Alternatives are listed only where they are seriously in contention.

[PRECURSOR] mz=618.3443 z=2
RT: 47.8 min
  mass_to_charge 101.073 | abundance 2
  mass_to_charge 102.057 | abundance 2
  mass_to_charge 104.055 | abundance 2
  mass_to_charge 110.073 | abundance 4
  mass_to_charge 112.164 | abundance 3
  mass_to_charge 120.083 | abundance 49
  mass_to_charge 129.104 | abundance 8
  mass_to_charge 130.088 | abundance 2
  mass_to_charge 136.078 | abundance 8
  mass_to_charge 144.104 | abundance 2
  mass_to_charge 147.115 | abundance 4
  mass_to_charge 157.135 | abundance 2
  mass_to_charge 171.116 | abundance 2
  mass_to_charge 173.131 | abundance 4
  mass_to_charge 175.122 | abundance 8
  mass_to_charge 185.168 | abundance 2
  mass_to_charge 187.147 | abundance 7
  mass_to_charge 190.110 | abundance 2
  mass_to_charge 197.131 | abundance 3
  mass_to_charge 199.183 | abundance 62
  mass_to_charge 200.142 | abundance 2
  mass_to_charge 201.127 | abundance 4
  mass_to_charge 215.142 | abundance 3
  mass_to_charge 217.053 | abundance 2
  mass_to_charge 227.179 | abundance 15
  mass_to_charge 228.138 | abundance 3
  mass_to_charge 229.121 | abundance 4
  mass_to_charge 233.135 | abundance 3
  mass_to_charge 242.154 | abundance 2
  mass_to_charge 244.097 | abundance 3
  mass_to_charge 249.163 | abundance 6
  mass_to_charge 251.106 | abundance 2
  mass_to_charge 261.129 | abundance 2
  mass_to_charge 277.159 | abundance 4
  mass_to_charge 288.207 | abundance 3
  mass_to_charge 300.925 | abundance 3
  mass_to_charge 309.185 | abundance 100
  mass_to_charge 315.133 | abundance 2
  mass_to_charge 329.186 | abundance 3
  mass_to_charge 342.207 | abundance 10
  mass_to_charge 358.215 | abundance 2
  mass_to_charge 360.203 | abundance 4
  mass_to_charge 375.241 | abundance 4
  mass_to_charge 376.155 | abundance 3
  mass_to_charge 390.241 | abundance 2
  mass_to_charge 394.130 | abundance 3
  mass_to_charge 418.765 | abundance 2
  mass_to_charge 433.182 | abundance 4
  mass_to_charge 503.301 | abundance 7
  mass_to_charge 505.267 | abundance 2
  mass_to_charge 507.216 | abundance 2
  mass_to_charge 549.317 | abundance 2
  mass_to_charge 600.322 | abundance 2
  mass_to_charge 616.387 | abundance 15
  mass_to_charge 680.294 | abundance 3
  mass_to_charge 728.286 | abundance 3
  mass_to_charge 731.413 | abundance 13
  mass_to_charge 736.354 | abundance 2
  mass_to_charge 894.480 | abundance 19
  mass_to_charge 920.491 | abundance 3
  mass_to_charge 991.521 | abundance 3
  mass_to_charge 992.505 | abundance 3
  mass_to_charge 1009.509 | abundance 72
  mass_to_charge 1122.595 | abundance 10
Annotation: 175.12 y1, 288.21 y2, 375.24 y3, 503.30 y4, 616.39 y5, 731.41 y6, 894.48 y7, 1009.51 y8, 1122.60 y9, 227.18 b2, 342.21 b3, 358.22 y3-17, 199.18 a2, 173.13 int(SL-28), 201.13 int(SL), 229.12 int(ID), 242.15 int(IQ), 329.19 int(IQS), 394.13 int(DYD), 507.22 int(IDYD), 101.07 imm(Q), 136.08 imm(Y)
Match: IIDYDIQSLR [99%]
Monoisotopic mass: 1234.6558 Da
Intensity explained: 50%
Backbone bonds with an ion: 9 of 9
Source protein: Carnitine transport ATP-binding protein OpuCA (opuCA, A0A1D2LR35)
Residues: 65-74
Precursor neutral mass: 1234.674 Da
Order not shown by the fragments: none

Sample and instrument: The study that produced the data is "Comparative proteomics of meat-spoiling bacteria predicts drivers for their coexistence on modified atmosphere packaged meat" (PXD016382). Recorded for this sample: material: bacterial cells; medium: meat simulation medium; time: exponential growth phase. Proteolytic enzyme: trypsin. The fragmentation method was HCD, and the measurements were made on Q Exactive HF-X.